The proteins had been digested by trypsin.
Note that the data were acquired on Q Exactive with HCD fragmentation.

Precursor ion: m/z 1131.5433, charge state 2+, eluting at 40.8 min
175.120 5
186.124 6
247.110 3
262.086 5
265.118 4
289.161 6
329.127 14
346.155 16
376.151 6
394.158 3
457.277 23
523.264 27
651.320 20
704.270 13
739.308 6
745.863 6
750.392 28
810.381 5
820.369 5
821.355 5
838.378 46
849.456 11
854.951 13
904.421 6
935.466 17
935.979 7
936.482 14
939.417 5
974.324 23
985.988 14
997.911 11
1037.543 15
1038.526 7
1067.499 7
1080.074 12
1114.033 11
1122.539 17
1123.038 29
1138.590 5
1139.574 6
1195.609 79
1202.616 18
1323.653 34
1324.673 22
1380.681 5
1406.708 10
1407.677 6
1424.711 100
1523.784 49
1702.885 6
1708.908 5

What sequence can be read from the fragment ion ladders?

The precursor has m/z 1131.5433 and charge 2+, which gives a neutral mass of 2261.072 Da.

y ions: C-terminus first, starting mass water plus a proton (19.018):
y1 175.120: +156.102 = R
y2 289.161: +114.041 = N
y4 523.264: +234.103 = a gap consistent with A + Y, or F + S, or H + P
y5 651.320: +128.056 = Q
y6 750.392: +99.072 = V
y7 849.456: +99.064 = V
y8 936.482: +87.026 = S
y9 1037.543: +101.061 = T
y10 1138.590: +101.047 = T
y11 1195.609: +57.019 = G
y12 1323.653: +128.044 = Q
y13 1424.711: +101.058 = T
y14 1523.784: +99.073 = V
y15 1708.908: +185.124 = K(+57.02)
Subtracting the last y ion from MH+: 553.17 = a gap that this step does not resolve

b ions read from the N-terminal end; the starting point is a proton (1.007):
b? 394.158: +393.151 = a gap that this step does not resolve
b? 739.308: +345.150 = a gap that this step does not resolve
b? 838.378: +99.070 = V
b? 939.417: +101.039 = T

The complement of y 1708.908 lies 160.02 from b 394.158: C(+57.02)

These steps get as far as <gap 393.151>C(cam)K(cam)VTQGTTSVVQ<gap 234.103>NR, leaving the gaps open.

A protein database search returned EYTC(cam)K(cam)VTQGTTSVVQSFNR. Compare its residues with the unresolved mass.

393.151 Da is EYT, whose residues add up to 393.154.
234.103 Da is SF, whose residues add up to 234.100.
The peptide's calculated mass is 2261.075 Da.

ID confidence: 0.85
Other contenders: (cam)-EYTC(cam)KVTQGTTSVVQSFNR (confidence 0.05)
Fragment annotation for the leading candidate: 175.120 -> y(1); 289.161 -> y(2); 523.264 -> y(4); 651.320 -> y(5); 750.392 -> y(6); 849.456 -> y(7); 936.482 -> y(8); 1037.543 -> y(9); 1138.590 -> y(10); 1195.609 -> y(11); 1323.653 -> y(12); 1424.711 -> y(13); 1523.784 -> y(14); 1708.908 -> y(15); 854.951 -> y(15)^2+; 394.158 -> b(3); 739.308 -> b(5); 838.378 -> b(6); 939.417 -> b(7); 1067.499 -> b(8); 1406.708 -> y(13)-H2O; 1407.677 -> y(13)-NH3; 376.151 -> b(3)-H2O; 820.369 -> b(6)-H2O; 821.355 -> b(6)-NH3; 265.118 -> a(2); 810.381 -> a(6); 1122.539 -> parent-H2O^2+; 1123.038 -> parent-NH3^2+; 262.086 -> int TC(cam); 346.155 -> int C(cam)K(cam)